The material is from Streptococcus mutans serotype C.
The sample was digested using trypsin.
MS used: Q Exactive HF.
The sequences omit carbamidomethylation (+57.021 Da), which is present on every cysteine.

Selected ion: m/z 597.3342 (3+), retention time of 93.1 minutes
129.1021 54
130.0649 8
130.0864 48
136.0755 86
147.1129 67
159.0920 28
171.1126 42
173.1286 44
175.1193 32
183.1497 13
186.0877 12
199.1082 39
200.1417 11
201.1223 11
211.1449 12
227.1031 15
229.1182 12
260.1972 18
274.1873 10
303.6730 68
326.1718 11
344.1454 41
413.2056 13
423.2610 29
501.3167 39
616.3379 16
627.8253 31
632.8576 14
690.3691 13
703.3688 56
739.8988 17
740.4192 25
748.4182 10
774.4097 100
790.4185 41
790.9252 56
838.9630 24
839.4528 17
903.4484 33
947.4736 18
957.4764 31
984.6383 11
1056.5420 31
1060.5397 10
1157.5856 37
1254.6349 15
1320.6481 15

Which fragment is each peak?
- y(1), 147.1129
- y(2), 260.1972
- y(3), 423.2610
- y(6), 748.4182
- y(10)^2, 632.8576
- y(11)^2, 690.3691
- y(12)^2, 739.8988
- y(13)^2, 790.4185
- y(14)^2, 838.9630
- b(2), 211.1449
- y(1)-18, 129.1021
- y(1)-17, 130.0864
- a(2), 183.1497
- int(PLD), 326.1718
- int(PTVD), 413.2056
- Imm-Y, 136.0755
- y(13)^2 M+1, 790.9252

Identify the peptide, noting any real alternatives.
1) IPTVDVNRFPLDYLK, 0.99
Likely co-fragmented peptide: IDDLVANFEASDNIVR/3 at m/z 597.64, with y(1) 175.1193, b(2) 229.1182, y(2) 274.1873, b(3) 344.1454, y(4) 501.3167, y(5) 616.3379, y(6) 703.3688, y(7) 774.4097, y(8) 903.4484